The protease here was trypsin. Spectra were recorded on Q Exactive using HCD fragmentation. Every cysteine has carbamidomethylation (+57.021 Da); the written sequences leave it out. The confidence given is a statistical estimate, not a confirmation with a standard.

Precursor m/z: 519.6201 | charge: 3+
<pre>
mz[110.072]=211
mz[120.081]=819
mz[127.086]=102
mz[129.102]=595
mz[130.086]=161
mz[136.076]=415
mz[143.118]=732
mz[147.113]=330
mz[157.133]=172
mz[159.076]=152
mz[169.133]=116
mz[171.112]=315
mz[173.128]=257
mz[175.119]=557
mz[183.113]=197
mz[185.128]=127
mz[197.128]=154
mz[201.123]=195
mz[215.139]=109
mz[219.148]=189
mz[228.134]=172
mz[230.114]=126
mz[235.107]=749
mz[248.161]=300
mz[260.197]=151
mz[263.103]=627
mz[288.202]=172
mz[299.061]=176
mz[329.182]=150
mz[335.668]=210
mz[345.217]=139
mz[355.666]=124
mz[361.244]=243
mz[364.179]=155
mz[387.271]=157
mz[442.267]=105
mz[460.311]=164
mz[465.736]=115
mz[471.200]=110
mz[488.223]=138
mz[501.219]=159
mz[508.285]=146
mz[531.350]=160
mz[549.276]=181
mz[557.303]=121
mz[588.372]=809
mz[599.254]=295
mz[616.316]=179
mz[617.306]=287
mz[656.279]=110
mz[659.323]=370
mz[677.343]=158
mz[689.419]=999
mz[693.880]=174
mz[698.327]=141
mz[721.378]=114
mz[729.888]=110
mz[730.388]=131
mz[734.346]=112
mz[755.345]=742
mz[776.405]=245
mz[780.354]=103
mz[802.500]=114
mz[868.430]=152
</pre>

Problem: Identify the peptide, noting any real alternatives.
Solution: AFHDQVGITGAVLTK
Estimated probability: 99%

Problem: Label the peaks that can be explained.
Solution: 110.072 [immonium H]; 120.081 [immonium F]; 129.102 [y1-H2O]; 130.086 [y1-NH3]; 147.113 [y1]; 228.134 [int GAV]; 230.114 [int TGA]; 248.161 [y2]; 329.182 [int GITG]; 345.217 [y7²⁺]; 361.244 [y3]; 460.311 [y4]; 471.200 [b4]; 531.350 [y5]; 549.276 [b11²⁺]; 588.372 [y6]; 599.254 [b5]; 689.419 [y7]; 698.327 [b6]; 755.345 [b7]; 802.500 [y8]; 868.430 [b8]

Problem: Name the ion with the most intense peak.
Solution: m/z 689.419 is labelled y7, which refers to the last 7 residues (TGAVLTK), charge 1+.

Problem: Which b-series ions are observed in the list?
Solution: b4, b5, b6, b7, b8 and b11.

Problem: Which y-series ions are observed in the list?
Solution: y1, y2, y3, y4, y5, y6, y7 and y8.

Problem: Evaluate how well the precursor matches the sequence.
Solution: That is an error of +1.7 ppm, since the calculated m/z is 519.6192.